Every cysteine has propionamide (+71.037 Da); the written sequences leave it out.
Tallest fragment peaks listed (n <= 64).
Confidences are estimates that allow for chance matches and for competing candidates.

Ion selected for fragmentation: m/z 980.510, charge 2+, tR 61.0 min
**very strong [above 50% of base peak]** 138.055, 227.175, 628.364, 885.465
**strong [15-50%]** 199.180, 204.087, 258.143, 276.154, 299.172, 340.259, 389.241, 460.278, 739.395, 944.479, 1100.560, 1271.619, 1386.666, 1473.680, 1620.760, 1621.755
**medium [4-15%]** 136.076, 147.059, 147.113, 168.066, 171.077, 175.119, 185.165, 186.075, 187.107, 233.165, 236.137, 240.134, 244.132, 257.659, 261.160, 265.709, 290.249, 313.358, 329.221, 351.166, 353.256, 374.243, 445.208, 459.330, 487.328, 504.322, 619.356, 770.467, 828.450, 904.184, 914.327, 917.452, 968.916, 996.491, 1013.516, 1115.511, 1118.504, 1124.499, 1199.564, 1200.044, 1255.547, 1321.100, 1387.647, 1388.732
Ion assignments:
147.113 → y1 +K
276.154 → y2 +E
389.241 → y3 +I
460.278 → y4 +A
628.364 → y6 +PA
828.450 → y8 +AT[+27.9949]
885.465 → y9 +G
1013.516 → y10 +Q
1100.560 → y11 +S
1271.619 → y13 +GN
1386.666 → y14 +D
1473.680 → y15 +S
1620.760 → y16 +F
227.175 → b2 +LL
340.259 → b3 +L
487.328 → b4 +F
258.143 → y2-H2O
739.395 → y7-H2O
996.491 → y10-NH3
199.180 → a2
459.330 → a4
233.165 → internal-LF-CO
240.134 → internal-PAA
261.160 → internal-LF
374.243 → internal-LLF
1621.755 → y16 M+1
Candidate peptides:
1. LLLFSDGNSQGAT[+27.9949]PAAIEK [probable, 90%]
Explained intensity: 66% | Species: Homo sapiens | Residues the ladder does not order: G7-N8, A12-T13, P14-A15

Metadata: Biological source: Homo sapiens. Sample details: material: brain tissue, Brodmann area 39; extract: sarkosyl-insoluble fraction; clinical group: progressive supranuclear palsy. Enzyme used for proteolysis: trypsin. The fragmentation method was HCD, and the measurements were made on Q Exactive HF.